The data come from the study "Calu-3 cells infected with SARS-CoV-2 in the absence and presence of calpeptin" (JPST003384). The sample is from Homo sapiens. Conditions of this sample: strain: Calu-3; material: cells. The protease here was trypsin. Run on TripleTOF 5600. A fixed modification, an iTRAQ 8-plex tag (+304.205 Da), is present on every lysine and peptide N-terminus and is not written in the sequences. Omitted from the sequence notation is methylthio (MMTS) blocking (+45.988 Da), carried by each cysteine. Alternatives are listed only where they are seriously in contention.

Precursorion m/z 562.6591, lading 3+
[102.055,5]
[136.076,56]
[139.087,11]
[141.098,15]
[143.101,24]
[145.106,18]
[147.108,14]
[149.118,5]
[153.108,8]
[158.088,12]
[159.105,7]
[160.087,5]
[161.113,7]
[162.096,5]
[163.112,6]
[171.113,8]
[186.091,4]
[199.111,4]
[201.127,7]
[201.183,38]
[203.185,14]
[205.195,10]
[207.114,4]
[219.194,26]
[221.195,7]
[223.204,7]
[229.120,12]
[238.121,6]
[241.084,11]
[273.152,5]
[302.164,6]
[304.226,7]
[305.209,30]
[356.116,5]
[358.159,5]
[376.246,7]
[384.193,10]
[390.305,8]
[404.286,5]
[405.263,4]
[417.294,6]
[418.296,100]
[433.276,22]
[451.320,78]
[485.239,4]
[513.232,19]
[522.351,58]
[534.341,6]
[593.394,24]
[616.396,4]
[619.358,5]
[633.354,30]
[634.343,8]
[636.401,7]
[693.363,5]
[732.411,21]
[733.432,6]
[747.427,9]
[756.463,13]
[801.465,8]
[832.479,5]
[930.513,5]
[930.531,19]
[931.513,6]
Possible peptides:
1. IPTGQEYAAK (confidence 0.99)
Mods: only the fixed ones
Precursor mass error: -3.2 ppm
Matched intensity: 42%
Bonds covered: 7 of 9
Protein: Calcium/calmodulin-dependent protein kinase type II subunit delta (CAMK2D, Q13557)
Residues: 34-43
Annotation: immonium E at 102.06; immonium Y at 136.08; a_1 at 390.31; b_1 at 418.30; y_1 at 451.32; PTGQE internal at 513.23; y_2 at 522.35; y_3 at 593.39; b_3 at 616.40; y_4 at 756.46; b_5 at 801.47; b_6 at 930.51; b_6 13C at 931.51